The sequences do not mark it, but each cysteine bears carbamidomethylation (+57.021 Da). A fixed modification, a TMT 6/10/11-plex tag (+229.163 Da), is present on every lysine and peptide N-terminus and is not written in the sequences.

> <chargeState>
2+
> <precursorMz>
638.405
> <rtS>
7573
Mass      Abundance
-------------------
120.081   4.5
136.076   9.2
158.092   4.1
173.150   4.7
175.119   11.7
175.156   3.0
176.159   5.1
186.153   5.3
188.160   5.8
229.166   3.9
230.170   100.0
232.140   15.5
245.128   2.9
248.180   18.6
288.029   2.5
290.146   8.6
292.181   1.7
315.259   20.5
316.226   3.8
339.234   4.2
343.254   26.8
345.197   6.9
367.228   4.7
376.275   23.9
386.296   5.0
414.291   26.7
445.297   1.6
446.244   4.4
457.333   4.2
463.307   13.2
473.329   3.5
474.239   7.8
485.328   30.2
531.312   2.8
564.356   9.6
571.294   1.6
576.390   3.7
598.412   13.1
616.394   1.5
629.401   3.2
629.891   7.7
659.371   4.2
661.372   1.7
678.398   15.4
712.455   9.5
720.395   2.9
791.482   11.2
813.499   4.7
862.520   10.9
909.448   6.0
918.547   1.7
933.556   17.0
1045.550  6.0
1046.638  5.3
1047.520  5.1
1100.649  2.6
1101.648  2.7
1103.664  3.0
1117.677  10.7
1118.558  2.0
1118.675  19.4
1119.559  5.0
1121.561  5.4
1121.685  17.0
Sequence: LAALNTSK
Posterior probability: 99%
Close rivals: none close
Calculated mass: 1274.7964 Da
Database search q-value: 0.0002
Protein: Spatacsin (SPG11, Q96JI7)
Location: 1846-1853
Residues the ladder does not order: none
Ion assignments:
mz,ion
230.170,whole tag
485.328,b3
343.254,b1
414.291,b2
376.275,y1
315.259,a1
933.556,y7
678.398,y4
463.307,y2
598.412,b4
791.482,y5
862.520,y6
564.356,y3
712.455,b5
629.891,prec-NH3²⁺
386.296,a2
813.499,b6
457.333,a3
629.401,prec-H2O²⁺
661.372,y4-NH3
445.297,y2-H2O

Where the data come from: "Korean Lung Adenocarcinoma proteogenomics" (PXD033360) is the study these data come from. Origin (species): Homo sapiens. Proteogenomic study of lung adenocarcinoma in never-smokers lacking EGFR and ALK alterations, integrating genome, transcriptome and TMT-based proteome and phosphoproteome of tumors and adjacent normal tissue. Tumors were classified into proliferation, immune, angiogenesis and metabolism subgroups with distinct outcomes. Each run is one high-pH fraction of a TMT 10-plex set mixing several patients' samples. Proteins were proteolysed with trypsin. Which instrument and fragmentation? Q Exactive and HCD.